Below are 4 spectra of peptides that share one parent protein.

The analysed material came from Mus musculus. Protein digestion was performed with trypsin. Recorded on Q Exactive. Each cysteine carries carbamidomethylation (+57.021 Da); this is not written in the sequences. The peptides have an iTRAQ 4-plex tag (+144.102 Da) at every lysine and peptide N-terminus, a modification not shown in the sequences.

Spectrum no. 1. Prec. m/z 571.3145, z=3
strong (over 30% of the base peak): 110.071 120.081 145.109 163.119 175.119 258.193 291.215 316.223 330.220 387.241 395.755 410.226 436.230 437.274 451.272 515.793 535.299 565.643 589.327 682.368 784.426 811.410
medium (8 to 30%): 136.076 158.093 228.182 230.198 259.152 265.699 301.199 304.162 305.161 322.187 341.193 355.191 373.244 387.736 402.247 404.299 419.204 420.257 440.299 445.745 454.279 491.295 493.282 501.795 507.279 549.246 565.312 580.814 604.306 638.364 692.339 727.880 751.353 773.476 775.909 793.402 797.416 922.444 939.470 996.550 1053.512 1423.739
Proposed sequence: LKENQEFVNFR
Probability: 0.99
Alternative assignments: none
Assignments: {"y5": 682.368, "tag ion": 145.109, "y1": 175.119, "b4^2+": 387.241, "b6^2+": 515.793, "imm. F": 120.081, "y4": 535.299, "b5^2+": 451.272, "y6": 811.410, "p-NH3^3+": 565.643, "y3": 436.230, "b1": 258.193, "b7^2+": 589.327, "b3^2+": 330.220, "b6-NH3^2+": 507.279, "y7": 939.470, "b4": 773.476, "y2-NH3": 305.161, "y7-NH3": 922.444, "y3-NH3": 419.204, "p-H2O^3+": 565.312, "y1-NH3": 158.093, "y10^2+": 727.880, "a1": 230.198, "int(KE)": 402.247, "y2": 322.187, "y8": 1053.512, "y6-H2O": 793.402, "b2^2+": 265.699, "b7-NH3^2+": 580.814}

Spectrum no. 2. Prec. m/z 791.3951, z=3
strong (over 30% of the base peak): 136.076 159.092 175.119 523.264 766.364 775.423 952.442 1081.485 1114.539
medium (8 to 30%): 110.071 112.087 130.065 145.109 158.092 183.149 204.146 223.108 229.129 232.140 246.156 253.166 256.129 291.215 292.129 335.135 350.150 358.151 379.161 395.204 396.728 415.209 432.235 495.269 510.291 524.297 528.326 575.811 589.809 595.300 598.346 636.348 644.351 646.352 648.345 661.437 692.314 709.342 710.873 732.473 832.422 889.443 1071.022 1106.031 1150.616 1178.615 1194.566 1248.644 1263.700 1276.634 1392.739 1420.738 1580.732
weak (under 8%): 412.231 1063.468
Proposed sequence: SYQLRPGTMIEWGNYWAR
Probability: 0.99
Alternative assignments: none
Assignments: {"imm. W": 159.092, "y1": 175.119, "y7": 952.442, "y6": 766.364, "imm. Y": 136.076, "b3": 523.264, "b5-NH3": 775.423, "y8": 1081.485, "b11^2+": 710.873, "y13": 1580.732, "tag ion": 145.109, "b9^2+": 589.809, "y17^2+": 1071.022, "b1": 232.140, "b4": 636.348, "a1": 204.146, "y9": 1194.566, "a9": 1150.616, "y1-NH3": 158.092, "y2": 246.156, "y4": 595.300, "y3-NH3": 415.209, "y3": 432.235, "b13^2+": 832.422, "b9": 1178.615, "b11": 1420.738, "y5": 709.342, "b2": 395.204, "y2-NH3": 229.129, "int(PGT)": 256.129, "b10^2+": 646.352, "int(YQ)": 292.129, "b14^2+": 889.443, "b5^2+": 396.728, "imm. R-NH3": 112.087, "a11": 1392.739, "a3": 495.269, "int(GNY)": 335.135, "y5-NH3": 692.314, "int(WGN)": 358.151, "int(YW)": 350.150, "int(RPGT)": 412.231, "y8-H2O": 1063.468}

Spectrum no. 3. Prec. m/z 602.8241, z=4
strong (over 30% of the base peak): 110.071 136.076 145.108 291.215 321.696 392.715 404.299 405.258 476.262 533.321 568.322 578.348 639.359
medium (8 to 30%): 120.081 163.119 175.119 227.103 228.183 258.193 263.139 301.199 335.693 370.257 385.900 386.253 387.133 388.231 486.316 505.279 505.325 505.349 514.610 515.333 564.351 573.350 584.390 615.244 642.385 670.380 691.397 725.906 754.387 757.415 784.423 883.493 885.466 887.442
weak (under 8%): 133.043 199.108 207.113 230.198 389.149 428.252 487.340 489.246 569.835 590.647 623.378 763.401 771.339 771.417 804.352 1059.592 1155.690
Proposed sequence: LQFHNVKPECLDAYNK
Probability: 0.99
Alternative assignments: none
Assignments: {"y1": 291.215, "y2": 405.258, "imm. Y": 136.076, "imm. H": 110.071, "y3": 568.322, "b7^2+": 578.348, "tag ion": 145.108, "b5^2+": 392.715, "b3": 533.321, "y4": 639.359, "b2": 386.253, "b4^2+": 335.693, "y2-NH3": 388.231, "y5": 754.387, "imm. F": 120.081, "int(NVK)": 486.316, "b12^2+": 885.466, "int(PEC)": 387.133, "b5": 784.423, "int(PECLD)": 615.244, "b1": 258.193, "b4": 670.380, "int(PE)": 227.103, "a4": 642.385, "b9^2+": 691.397, "b6": 883.493, "int(KP)": 370.257, "a3": 505.325, "b10^3+": 514.610, "b7^3+": 385.900, "b12^3+": 590.647, "int(PE-CO)": 199.108, "imm. C(cam)": 133.043, "b7-NH3^2+": 569.835, "int(CLD)": 389.149, "b10^2+": 771.417, "b7": 1155.690, "int(HNVK)": 623.378, "a1": 230.198, "y10^2+": 763.401}

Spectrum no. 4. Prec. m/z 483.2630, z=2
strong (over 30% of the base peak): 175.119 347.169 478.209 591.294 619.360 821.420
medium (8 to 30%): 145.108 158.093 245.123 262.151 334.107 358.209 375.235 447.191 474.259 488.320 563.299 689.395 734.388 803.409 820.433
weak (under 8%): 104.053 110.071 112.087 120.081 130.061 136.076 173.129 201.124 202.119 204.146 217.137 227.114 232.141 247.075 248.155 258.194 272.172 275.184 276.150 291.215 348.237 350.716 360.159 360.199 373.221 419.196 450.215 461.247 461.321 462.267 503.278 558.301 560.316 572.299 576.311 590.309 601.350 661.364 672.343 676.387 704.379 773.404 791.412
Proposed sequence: SDMLLSR
Probability: 0.99
Alternative assignments: none
Assignments: {"y5": 619.360, "y1": 175.119, "b3": 478.209, "b2": 347.169, "b4": 591.294, "y6": 734.388, "tag ion": 145.108, "y2-NH3": 245.123, "y1-NH3": 158.093, "y3-NH3": 358.209, "y4": 488.320, "a4": 563.299, "p-H2O^2+": 474.259, "y3": 375.235, "y2": 262.151, "b1": 232.141, "a1": 204.146, "b5": 704.379, "a3": 450.215, "imm. M": 104.053, "b6": 791.412, "imm. R-NH3": 112.087, "int(DML)": 360.159, "int(LS)": 201.124, "int(DM)": 247.075, "y5-H2O": 601.350, "a5": 676.387, "int(LS-CO)": 173.129, "b6-H2O": 773.404}

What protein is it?
Protein NipSnap homolog 2 (Nipsnap2, O55126).

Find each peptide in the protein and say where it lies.
LQFHNVKPECLDAYNK (71-86), LKENQEFVNFR (139-149), SDMLLSR (153-159), SYQLRPGTMIEWGNYWAR (186-203).

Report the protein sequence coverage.
Coverage by residue: 52 of 281 (19%).